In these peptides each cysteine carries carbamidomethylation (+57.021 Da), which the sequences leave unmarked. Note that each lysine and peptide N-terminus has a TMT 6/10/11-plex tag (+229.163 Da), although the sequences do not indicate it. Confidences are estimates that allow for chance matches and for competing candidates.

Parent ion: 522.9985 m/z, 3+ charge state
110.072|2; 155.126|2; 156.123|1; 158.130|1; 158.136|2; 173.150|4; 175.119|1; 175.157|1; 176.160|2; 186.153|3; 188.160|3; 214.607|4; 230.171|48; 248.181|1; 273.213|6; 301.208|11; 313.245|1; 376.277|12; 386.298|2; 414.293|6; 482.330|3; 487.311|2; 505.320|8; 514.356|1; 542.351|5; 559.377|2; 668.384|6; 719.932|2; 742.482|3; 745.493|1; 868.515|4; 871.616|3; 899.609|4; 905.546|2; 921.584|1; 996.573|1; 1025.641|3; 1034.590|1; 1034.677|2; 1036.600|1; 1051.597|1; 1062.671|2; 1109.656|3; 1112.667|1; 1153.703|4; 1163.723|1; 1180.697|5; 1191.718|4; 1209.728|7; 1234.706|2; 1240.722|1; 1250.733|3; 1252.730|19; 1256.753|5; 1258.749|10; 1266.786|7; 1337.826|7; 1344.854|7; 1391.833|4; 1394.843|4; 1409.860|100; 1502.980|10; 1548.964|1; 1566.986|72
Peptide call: ALQKYEK
Probability: 99%
Other candidates: none in contention
Modified residues: only the fixed ones | Precursor error: -0.8 ppm | Matched intensity: 46% | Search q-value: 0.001 | Source protein: T-complex protein 1 subunit epsilon (CCT5, P48643) | Residues the ladder does not order: none
Peak identities: 376.277 = y1, 505.320 = y2, 668.384 = y3, 1025.641 = y4, 1153.703 = y5, 1266.786 = y6, 301.208 = b1, 414.293 = b2, 542.351 = b3, 899.609 = b4, 1062.671 = b5, 1191.718 = b6, 487.311 = y2-H2O, 273.213 = a1, 386.298 = a2, 514.356 = a3, 871.616 = a4, 1034.677 = a5, 1163.723 = a6, 1566.986 = precursor, 230.171 = cleaved tag

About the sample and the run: Sample: Homo sapiens. The peptides result from digestion with trypsin. What were the spectra measured on? Q Exactive HF-X. Fragments with a clear isotope pattern were recalculated as singly charged ions.